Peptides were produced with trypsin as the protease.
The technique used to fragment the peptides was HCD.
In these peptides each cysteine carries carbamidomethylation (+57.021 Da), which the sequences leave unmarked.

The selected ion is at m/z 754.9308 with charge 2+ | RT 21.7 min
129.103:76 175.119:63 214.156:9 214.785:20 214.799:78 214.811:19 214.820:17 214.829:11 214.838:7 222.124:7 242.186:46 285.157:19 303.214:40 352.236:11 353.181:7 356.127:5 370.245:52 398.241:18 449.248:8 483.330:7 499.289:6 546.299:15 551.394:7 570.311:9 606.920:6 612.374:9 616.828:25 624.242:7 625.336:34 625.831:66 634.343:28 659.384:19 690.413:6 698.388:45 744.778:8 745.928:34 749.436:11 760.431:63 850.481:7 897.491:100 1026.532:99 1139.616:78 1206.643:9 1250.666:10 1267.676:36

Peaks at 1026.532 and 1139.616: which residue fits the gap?
It works out to 113.084, which fits leucine or isoleucine (L/I) (residue mass 113.084).

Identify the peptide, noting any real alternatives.
LKQIEHTLNEKR
Est. probability: 99%

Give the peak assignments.
175.12 → y_1
242.19 → b_2
303.21 → y_2
352.24 → b_3-H2O
370.25 → b_3
449.25 → y_7²⁺
483.33 → b_4
499.29 → int(KQIE)
546.30 → y_4
570.31 → y_9²⁺
612.37 → b_5
625.34 → y_10-H2O²⁺
625.83 → y_10-NH3²⁺
634.34 → y_10²⁺
659.38 → y_5
698.39 → y_11²⁺
745.93 → p-H2O²⁺
749.44 → b_6
760.43 → y_6
850.48 → b_7
897.49 → y_7
1026.53 → y_8
1139.62 → y_9
1206.64 → b_10
1267.68 → y_10

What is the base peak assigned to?
m/z 897.491, ion y_7, the last 7 residues (HTLNEKR), charge 1+.